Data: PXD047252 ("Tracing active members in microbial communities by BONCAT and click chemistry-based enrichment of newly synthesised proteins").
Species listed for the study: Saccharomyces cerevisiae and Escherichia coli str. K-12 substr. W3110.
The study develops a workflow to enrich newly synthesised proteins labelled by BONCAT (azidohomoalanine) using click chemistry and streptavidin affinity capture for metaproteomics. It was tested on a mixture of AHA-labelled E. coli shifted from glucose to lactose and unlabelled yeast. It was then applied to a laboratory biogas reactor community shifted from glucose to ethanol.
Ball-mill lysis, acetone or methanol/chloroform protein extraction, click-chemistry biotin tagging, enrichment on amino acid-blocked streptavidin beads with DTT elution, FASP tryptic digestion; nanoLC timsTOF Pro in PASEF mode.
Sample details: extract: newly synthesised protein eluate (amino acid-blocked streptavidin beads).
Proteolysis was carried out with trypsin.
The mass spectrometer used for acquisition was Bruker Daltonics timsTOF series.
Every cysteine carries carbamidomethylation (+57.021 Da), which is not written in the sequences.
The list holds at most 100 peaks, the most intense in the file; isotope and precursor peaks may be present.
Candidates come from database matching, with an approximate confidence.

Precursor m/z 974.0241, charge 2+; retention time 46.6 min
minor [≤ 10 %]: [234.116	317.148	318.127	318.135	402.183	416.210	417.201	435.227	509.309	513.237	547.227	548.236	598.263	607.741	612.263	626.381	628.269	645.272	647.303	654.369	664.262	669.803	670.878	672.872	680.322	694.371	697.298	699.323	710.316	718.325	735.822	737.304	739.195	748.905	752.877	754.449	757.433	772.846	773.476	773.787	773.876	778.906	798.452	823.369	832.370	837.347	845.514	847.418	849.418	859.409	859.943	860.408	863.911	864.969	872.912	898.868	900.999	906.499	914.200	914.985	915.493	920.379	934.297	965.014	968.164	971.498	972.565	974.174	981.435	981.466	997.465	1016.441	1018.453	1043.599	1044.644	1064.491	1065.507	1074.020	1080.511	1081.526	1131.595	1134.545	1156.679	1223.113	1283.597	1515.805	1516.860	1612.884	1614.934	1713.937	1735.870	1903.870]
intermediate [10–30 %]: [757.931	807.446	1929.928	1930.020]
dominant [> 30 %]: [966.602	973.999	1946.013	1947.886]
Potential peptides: {"VLGDKIQLVGDDLFVTNT": 0.80}
Neutral mass: 1946.034 Da
Ion assignments:
317.148: y3-H2O
318.127: y3-NH3
416.210: y4-H2O
417.201: y4-NH3
626.381: b6
694.371: y6
748.905: b14-NH3²⁺
754.449: b7
798.452: b15-NH3²⁺
965.014: prec-H2O²⁺
966.602: b9
981.466: y9
1080.511: y10
1612.884: b15
1713.937: b16